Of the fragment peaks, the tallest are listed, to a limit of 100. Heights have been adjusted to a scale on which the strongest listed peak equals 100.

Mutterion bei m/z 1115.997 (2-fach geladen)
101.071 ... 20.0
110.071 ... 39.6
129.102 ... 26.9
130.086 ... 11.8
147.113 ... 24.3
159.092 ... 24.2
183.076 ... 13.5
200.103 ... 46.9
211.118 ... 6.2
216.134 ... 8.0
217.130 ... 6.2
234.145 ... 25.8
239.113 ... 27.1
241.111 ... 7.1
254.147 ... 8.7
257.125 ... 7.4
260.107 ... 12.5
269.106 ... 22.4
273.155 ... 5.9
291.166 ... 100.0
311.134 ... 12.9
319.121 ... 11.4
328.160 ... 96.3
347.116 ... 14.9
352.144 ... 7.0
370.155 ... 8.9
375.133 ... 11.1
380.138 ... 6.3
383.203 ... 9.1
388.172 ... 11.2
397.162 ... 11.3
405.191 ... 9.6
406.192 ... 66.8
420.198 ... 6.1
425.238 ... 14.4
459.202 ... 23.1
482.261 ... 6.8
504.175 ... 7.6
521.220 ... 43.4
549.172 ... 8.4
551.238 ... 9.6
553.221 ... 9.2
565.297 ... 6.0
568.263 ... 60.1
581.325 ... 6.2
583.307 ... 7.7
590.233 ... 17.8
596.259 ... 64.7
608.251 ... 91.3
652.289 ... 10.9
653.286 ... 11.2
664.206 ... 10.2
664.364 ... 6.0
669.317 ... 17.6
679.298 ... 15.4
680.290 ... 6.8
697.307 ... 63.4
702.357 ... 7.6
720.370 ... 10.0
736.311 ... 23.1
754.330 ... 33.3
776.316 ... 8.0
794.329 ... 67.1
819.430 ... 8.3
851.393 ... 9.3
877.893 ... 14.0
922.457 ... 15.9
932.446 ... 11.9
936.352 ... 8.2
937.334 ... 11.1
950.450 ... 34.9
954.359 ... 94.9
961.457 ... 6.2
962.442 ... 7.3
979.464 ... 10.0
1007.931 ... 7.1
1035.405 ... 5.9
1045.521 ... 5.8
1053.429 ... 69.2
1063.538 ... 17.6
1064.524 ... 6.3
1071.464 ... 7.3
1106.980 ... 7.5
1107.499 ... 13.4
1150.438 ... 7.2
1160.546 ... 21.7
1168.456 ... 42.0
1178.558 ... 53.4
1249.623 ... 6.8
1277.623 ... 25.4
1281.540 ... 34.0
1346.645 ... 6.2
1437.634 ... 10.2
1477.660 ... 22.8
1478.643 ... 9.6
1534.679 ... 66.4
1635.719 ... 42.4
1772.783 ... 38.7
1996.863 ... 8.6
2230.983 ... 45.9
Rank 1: AQQMHTGPVLDVC[+57.0215]WSDDGSK [almost certain]
PTMs: carbamidomethylation on C13
Formula: C93H143N27O33S2
Calculated monoisotopic mass: 2229.9783 Da
Share of listed intensity explained: 87%
Bond coverage: 17 of 19
Order not fixed by the main ion series: A1-Q2, P8-V9
Assignments: 291.166 (y3) | 328.160 (b3) | 954.359 (y8) | 608.251 (y6) | 1053.429 (y9) | 794.329 (y7) | 406.192 (y4) | 1534.679 (y14) | 596.259 (b5) | 697.307 (b6) | 568.263 (a5) | 1178.558 (b11) | 200.103 (b2) | 2230.983 (p) | 521.220 (y5) | 1635.719 (y15) | 1168.456 (y10) | 110.071 (H immonium) | 1772.783 (y16) | 950.450 (b9) | 1281.540 (y11) | 754.330 (b7) | 239.113 (internal HT) | 129.102 (y1-18) | 234.145 (y2) | 1277.623 (b12) | 147.113 (y1) | 159.092 (W immonium) | 459.202 (b4) | 736.311 (b7-18) | 1477.660 (y13) | 269.106 (internal MH) | 1160.546 (b11-18) | 101.071 (Q immonium) | 1063.538 (b10) | 669.317 (a6) | 922.457 (a9) | 679.298 (b6-18) | 347.116 (internal C[+57.0215]W) | 425.238 (internal PVLD) | 877.893 (y16-18(2+)) | 183.076 (b2-17) | 311.134 (b3-17) | 260.107 (internal QM) | 932.446 (b9-18) | 130.086 (y1-17) | 319.121 (internal C[+57.0215]W-28) | 397.162 (internal QMH) | 937.334 (y8-17) | 375.133 (internal DVC[+57.0215]) | 370.155 (internal MHT) | 254.147 (internal GPV) | 549.172 (internal C[+57.0215]WSD) | 936.352 (y8-18) | 216.134 (y2-18) | 776.316 (y7-18) | 504.175 (internal WSDD) | 1106.980 (p-18(2+)) | 257.125 (internal QQ) | 1071.464 (y19-18(2+)) | 1150.438 (y10-18) | 1007.931 (y18-17(2+)) | 241.111 (internal MH-28) | 352.144 (internal MHT-18) | 211.118 (internal HT-28) | 273.155 (y3-18) | 1045.521 (b10-18)

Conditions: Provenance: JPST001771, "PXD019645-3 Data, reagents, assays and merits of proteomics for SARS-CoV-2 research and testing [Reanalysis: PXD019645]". The study provides deep proteomes of cell line models used in SARS-CoV-2 research (Calu-3, Caco-2, ACE2-transfected A549, Vero E6) and follows proteome changes upon SARS-CoV-2 infection of Vero E6 cells. It also builds spectral libraries for DIA and PRM assays of viral proteins. Digestion protease: trypsin. Analysis was carried out on Orbitrap Fusion Lumos.